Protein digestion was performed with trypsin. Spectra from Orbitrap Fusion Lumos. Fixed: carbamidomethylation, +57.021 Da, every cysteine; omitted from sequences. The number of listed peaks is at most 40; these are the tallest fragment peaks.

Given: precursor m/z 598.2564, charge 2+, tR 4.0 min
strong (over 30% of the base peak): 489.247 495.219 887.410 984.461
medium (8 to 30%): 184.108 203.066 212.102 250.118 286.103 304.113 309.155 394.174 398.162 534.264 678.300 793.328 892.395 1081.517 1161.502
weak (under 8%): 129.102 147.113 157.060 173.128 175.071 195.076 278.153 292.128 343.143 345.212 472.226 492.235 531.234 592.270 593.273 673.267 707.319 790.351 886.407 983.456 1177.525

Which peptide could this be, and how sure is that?
  SDTVDFHCSK [secure]

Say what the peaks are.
[(129.102, "y1-H2O"), (147.113, "y1"), (175.071, "a2"), (203.066, "b2"), (286.103, "b3-H2O"), (304.113, "b3"), (394.174, "y3"), (531.234, "y4"), (678.300, "y5"), (793.328, "y6"), (892.395, "y7")]

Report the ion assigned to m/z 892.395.
At m/z 892.395 the ion is y7, which denotes the last 7 residues (VDFHCSK), charge 1+.